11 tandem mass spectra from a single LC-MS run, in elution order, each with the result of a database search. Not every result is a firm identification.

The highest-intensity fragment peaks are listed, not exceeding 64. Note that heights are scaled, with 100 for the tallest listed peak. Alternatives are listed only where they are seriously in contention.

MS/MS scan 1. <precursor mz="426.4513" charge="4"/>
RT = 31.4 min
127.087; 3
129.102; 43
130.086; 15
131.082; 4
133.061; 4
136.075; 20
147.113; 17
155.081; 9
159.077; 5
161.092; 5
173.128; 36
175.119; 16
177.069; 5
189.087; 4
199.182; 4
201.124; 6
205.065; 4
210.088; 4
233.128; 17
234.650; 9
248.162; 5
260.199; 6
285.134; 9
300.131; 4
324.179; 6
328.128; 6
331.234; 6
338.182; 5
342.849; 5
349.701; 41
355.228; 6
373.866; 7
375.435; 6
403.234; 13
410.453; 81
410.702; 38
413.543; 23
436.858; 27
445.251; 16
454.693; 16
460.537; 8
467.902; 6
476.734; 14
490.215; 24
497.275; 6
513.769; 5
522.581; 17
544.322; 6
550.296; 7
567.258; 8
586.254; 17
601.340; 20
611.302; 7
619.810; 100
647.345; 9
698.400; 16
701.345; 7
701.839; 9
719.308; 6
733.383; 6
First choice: M[Oxidation]GPYPDRDSAEHALK [probable, 90%]
Elemental formula: C72H111N21O25S; Mass error: -1.2 ppm; Share of listed intensity explained: 47%; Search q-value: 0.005
Matched peaks: 129.102 y1-18, 130.086 y1-17, 136.075 Imm-Y, 147.113 y1, 177.069 a2, 205.065 b2, 234.650 y4^2, 260.199 y2, 331.234 y3, 342.849 y9^3, 410.453 parent-64^4, 410.702 parent-64^4 M+1, 413.543 y11^3, 467.902 y12^3, 513.769 y9^2, 611.302 y11-17^2, 619.810 y11^2, 701.345 y12^2

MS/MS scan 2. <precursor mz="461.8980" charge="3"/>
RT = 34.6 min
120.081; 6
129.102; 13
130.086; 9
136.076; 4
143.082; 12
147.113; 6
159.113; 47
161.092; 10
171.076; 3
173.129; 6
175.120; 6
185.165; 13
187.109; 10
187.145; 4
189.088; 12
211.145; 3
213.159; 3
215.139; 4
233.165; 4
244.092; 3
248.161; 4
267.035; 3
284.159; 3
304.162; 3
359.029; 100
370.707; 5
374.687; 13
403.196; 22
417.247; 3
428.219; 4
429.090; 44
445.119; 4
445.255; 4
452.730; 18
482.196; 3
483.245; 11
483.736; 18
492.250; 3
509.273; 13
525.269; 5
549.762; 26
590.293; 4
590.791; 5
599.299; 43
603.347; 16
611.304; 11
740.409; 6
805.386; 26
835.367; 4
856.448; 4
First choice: SVVDQDHSVLER [secure, 99%]
Elemental formula: C57H94N18O22; Mass error: -4.9 ppm; Share of listed intensity explained: 35%; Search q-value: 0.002
Matched peaks: 159.113 a2, 175.120 y1, 187.109 b2, 304.162 y2, 370.707 y6^2, 417.247 y3, 428.219 y7^2, 483.245 y8-18^2, 483.736 y8-17^2, 492.250 y8^2, 549.762 y9^2, 590.293 y10-18^2, 590.791 y10-17^2, 599.299 y10^2, 603.347 y5, 740.409 y6

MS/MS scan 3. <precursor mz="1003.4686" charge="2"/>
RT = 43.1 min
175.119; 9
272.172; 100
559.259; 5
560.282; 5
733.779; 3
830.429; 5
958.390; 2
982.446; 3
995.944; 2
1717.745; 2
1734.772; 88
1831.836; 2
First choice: FSTVAGEQGSPDTWRDPR [uncertain, 60%]
Matched peaks: 175.119 y1, 272.172 y2, 830.429 y6, 1717.745 b16-17, 1734.772 b16, 1831.836 b17

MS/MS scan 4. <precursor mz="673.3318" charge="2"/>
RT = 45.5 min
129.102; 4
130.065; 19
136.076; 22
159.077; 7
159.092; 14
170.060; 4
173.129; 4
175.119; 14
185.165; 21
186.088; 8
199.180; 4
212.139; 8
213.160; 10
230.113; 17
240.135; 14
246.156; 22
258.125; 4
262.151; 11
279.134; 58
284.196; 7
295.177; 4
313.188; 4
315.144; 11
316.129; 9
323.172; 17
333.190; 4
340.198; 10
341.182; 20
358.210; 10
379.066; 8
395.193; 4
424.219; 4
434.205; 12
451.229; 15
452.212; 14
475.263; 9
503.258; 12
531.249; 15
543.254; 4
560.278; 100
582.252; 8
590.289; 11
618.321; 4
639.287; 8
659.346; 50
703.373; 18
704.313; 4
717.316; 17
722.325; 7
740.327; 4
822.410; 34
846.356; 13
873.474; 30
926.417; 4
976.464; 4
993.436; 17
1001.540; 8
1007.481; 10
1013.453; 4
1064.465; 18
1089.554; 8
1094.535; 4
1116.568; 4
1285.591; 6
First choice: SAADQGLLDAASAR [probable, 90%]
Elemental formula: C54H92N18O22; Mass error: -10.6 ppm; Share of listed intensity explained: 17%; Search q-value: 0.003
Matched peaks: 159.077 b2, 175.119 y1, 230.113 b3, 246.156 y2, 333.190 y3, 475.263 y5, 590.289 y6, 703.373 y7, 873.474 y9, 1001.540 y10, 1116.568 y11

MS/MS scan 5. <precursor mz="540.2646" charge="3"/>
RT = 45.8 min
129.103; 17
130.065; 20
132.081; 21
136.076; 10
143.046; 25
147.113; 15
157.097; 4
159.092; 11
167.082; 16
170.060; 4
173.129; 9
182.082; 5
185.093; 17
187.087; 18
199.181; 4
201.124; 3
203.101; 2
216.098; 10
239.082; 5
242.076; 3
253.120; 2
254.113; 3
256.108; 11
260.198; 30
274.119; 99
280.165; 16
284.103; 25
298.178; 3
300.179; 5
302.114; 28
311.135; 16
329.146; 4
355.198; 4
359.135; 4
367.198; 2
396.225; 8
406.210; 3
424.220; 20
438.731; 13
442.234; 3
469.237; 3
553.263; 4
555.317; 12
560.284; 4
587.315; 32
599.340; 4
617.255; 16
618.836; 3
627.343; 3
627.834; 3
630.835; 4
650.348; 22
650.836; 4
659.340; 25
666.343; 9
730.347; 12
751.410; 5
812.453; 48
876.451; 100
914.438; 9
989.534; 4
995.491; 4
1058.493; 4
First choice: DWGSPSIPEKM[Oxidation]DLK [secure, 99%]
Elemental formula: C71H111N17O24S; Mass error: +0.7 ppm; Share of listed intensity explained: 68%; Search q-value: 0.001
Matched peaks: 129.103 y1-18, 147.113 y1, 157.097 int SP-28, 159.092 Imm-W, 167.082 int SP-18, 173.129 int SI-28, 185.093 int SP, 201.124 int SI, 253.120 y4-17^2, 260.198 y2, 274.119 a2, 280.165 int PSI-18, 284.103 b2-18, 298.178 int PSI, 302.114 b2, 329.146 int GSPS, 355.198 int PEK, 359.135 b3, 438.731 y7^2, 555.317 y10-64^2, 587.315 y10^2, 627.343 y12-64^2, 630.835 y11^2, 650.348 y5, 659.340 y12^2, 730.347 int PEKM[Oxidation]DL, 812.453 y7-64, 876.451 y7, 989.534 y8

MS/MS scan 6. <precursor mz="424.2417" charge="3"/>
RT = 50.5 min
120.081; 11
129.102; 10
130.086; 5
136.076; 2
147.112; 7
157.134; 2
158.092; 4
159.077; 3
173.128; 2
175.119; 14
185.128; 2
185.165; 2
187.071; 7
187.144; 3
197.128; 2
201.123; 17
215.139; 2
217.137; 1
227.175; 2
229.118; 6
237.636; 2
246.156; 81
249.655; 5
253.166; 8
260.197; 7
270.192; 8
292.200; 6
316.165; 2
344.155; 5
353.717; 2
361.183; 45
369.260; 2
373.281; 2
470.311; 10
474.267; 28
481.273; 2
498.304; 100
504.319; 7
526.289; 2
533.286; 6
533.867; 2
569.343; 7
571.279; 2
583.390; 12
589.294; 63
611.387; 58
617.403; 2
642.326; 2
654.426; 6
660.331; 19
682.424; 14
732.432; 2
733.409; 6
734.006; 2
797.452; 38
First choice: IRVEIADIDAR [secure, 99%]
Elemental formula: C54H95N17O18; Mass error: -0.7 ppm; Share of listed intensity explained: 85%; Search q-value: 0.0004
Matched peaks: 157.134 int IA-28, 158.092 y1-17, 159.077 int AD-28, 175.119 y1, 185.128 int IA, 187.071 int AD, 201.123 int VE-28, 229.118 int VE, 237.636 y4^2, 246.156 y2, 249.655 b4^2, 253.166 b2-17, 270.192 b2, 344.155 y3-17, 361.183 y3, 369.260 b3, 470.311 a4, 474.267 y4, 481.273 b4-17, 498.304 b4, 571.279 y5-18, 583.390 a5, 589.294 y5, 611.387 b5, 642.326 y6-18, 654.426 a6, 660.331 y6, 682.424 b6, 797.452 b7

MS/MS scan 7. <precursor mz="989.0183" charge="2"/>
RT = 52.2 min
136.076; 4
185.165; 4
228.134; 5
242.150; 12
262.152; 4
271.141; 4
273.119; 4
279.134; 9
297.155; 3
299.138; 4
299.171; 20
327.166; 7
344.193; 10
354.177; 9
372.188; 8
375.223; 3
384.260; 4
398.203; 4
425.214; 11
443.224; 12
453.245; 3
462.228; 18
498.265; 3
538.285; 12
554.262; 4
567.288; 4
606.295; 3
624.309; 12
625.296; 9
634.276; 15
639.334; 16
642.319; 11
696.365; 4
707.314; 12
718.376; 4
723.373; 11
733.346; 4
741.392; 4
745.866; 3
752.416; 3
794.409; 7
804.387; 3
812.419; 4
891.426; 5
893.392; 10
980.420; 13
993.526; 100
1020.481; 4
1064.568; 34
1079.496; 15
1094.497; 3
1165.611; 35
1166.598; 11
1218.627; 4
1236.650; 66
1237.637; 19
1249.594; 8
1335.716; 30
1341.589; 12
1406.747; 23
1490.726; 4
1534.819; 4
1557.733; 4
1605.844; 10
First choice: GSAGVAQAVATAPGSITYVEK [secure, 99%]
Elemental formula: C86H141N23O30; Mass error: +0.3 ppm; Share of listed intensity explained: 70%; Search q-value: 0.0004
Matched peaks: 136.076 Imm-Y, 228.134 int AGV, 242.150 int AVA, 271.141 int AQA, 273.119 b4, 299.171 int VAQ, 327.166 int TAPG, 344.193 a5, 354.177 b5-18, 372.188 b5, 375.223 y3, 425.214 b6-18, 443.224 b6, 538.285 y4, 554.262 b7-17, 624.309 b8-18, 625.296 b8-17, 639.334 y5, 642.319 b8, 723.373 b9-18, 741.392 b9, 752.416 y6, 794.409 b10-18, 812.419 b10, 993.526 y9, 1064.568 y10, 1165.611 y11, 1218.627 y12-18, 1236.650 y12, 1335.716 y13, 1406.747 y14, 1534.819 y15, 1605.844 y16

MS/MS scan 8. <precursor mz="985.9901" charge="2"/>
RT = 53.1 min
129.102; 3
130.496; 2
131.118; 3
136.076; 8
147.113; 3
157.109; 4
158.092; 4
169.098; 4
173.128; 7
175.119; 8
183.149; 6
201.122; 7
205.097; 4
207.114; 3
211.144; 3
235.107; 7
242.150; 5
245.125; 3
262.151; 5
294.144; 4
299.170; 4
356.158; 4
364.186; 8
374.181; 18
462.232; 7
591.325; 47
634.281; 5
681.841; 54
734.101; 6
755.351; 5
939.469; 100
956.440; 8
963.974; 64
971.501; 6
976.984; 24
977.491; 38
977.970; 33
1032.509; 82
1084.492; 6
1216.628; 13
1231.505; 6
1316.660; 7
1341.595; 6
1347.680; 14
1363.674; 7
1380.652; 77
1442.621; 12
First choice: TVYARPGTADAIMSFQSR [probable, 90%]
Elemental formula: C85H135N25O27S; Mass error: -1.2 ppm; Share of listed intensity explained: 61%; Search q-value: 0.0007
Matched peaks: 136.076 Imm-Y, 157.109 y1-18, 158.092 y1-17, 173.128 a2, 175.119 y1, 201.122 b2, 207.114 int YA-28, 235.107 int YA, 245.125 y2-17, 262.151 y2, 364.186 b3, 591.325 b5, 755.351 y6, 939.469 y8, 976.984 parent-18^2, 977.491 parent-18^2 M+1, 1032.509 b10, 1216.628 b12, 1347.680 b13, 1380.652 y13

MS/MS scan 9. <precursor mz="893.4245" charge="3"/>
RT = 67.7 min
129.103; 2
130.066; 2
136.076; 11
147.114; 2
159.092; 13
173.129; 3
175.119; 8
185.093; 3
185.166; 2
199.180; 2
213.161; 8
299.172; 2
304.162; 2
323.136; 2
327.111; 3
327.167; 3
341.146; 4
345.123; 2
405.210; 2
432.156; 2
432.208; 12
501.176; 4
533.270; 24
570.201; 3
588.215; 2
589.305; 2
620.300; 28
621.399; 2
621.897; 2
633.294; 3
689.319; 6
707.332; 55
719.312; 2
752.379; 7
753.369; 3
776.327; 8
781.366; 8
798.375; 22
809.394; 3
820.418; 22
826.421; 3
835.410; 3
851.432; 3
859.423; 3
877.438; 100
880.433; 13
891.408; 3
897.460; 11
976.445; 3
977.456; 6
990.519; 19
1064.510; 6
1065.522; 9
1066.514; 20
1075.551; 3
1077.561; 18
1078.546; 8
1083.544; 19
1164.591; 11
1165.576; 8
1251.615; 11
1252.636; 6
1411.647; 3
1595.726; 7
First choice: VLANQGWGAWPSC[Carbamidomethyl]SSSLGLSSGATER [secure, 99%]
Elemental formula: C114H176N34O39S; Mass error: -1.4 ppm; Share of listed intensity explained: 78%; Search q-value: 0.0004
Matched peaks: 159.092 Imm-W, 175.119 y1, 185.093 int PS, 185.166 a2, 213.161 b2, 299.172 int LAN, 304.162 y2, 327.111 int PSC[Carbamidomethyl]-18, 345.123 int PSC[Carbamidomethyl], 405.210 y3, 432.156 int PSC[Carbamidomethyl]S, 533.270 y5, 620.300 y6, 689.319 y7-18, 707.332 y7, 752.379 b7-17, 798.375 y16^2, 809.394 b8-17, 820.418 y8, 826.421 b8, 859.423 y9-18, 877.438 y9, 880.433 b9-17, 891.408 y17^2, 897.460 b9, 990.519 y10, 1065.522 b10-18, 1066.514 b10-17, 1077.561 y11, 1083.544 b10, 1164.591 y12, 1251.615 y13, 1411.647 y14, 1595.726 y16

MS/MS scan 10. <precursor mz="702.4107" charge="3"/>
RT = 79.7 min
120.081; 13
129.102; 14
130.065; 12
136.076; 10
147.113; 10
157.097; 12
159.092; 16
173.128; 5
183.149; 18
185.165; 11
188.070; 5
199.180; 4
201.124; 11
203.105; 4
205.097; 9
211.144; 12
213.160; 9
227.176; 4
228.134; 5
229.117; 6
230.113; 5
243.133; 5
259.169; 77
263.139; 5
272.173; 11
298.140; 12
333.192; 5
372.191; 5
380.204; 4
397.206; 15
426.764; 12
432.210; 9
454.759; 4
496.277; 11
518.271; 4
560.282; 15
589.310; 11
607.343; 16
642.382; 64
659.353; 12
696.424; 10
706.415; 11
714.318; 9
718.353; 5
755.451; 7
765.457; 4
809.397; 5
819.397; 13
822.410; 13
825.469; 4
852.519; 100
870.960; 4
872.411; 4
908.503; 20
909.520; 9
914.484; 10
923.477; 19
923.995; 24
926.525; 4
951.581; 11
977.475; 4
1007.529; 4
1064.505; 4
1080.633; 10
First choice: VLEQLLETVEVPLPEAVVK [secure, 98%]
Elemental formula: C97H165N21O30; Mass error: +3.4 ppm; Share of listed intensity explained: 42%; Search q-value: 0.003
Matched peaks: 129.102 y1-18, 147.113 y1, 173.128 y3^2, 185.165 a2, 213.160 b2, 298.140 int PEA, 397.206 int PEAV, 426.764 y8^2, 496.277 int PEAVV, 607.343 int PLPEAV, 642.382 y6, 696.424 b6, 825.469 b7, 852.519 y8, 908.503 b8-18, 926.525 b8, 951.581 y9, 1080.633 y10

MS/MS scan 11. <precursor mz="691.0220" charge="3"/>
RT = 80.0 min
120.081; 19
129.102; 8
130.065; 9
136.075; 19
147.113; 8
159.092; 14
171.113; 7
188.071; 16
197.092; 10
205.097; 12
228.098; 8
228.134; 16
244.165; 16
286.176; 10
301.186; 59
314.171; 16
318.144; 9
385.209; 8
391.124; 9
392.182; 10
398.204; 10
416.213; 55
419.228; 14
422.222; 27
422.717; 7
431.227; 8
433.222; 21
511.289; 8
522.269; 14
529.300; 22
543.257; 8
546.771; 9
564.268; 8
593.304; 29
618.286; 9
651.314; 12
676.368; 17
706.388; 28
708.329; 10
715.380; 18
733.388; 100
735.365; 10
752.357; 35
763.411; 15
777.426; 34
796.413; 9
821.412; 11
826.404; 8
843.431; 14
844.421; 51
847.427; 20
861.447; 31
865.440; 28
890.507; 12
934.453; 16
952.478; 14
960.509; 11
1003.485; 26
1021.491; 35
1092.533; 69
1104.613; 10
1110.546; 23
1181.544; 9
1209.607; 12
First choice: YTALDPYTGAQLALAEAFR [probable, 90%]
Elemental formula: C95H143N23O29; Mass error: +0.9 ppm; Share of listed intensity explained: 15%; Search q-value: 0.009
Matched peaks: 120.081 Imm-F, 136.075 Imm-Y, 318.144 b3-18, 431.227 b4-18, 522.269 y4, 564.268 b5, 593.304 y5, 706.388 y6, 777.426 y7, 890.507 y8, 1181.544 b11

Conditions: Proteolysis: trypsin. Measured on Q Exactive (HCD).